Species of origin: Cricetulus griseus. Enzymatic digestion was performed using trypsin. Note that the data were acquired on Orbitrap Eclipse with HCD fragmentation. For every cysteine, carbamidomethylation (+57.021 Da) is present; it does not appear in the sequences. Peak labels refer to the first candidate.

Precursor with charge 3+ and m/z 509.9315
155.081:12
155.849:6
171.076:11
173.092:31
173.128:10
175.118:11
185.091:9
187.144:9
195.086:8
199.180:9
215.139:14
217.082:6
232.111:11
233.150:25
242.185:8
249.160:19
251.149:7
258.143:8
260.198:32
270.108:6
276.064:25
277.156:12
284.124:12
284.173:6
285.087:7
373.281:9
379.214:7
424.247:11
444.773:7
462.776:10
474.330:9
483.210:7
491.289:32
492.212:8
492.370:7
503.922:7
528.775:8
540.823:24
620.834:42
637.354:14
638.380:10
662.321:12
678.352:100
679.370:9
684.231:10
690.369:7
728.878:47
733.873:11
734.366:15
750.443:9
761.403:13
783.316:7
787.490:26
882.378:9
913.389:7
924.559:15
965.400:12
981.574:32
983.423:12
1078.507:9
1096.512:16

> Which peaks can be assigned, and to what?
b2-18 at 155.08, b2 at 173.09, y3^2+ at 187.14, int. GH at 195.09, int. TL at 215.14, int. TD at 217.08, y2-18 at 242.19, y2 at 260.20, b3-18 at 270.11, int. DC at 276.06, y3 at 373.28, y8^2+ at 462.78, y4 at 474.33, y9^2+ at 491.29, p-18^3+ at 503.92, y10^2+ at 540.82, y11^2+ at 620.83, y12^2+ at 678.35, y13^2+ at 728.88, y7 at 787.49, y8 at 924.56, y9 at 981.57

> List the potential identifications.
ATDCVGHDVVTLLK (0.99)

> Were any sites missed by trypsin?
No site was missed.

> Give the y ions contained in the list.
y2, y3, y4, y7, y8, y9, y10, y11, y12 and y13.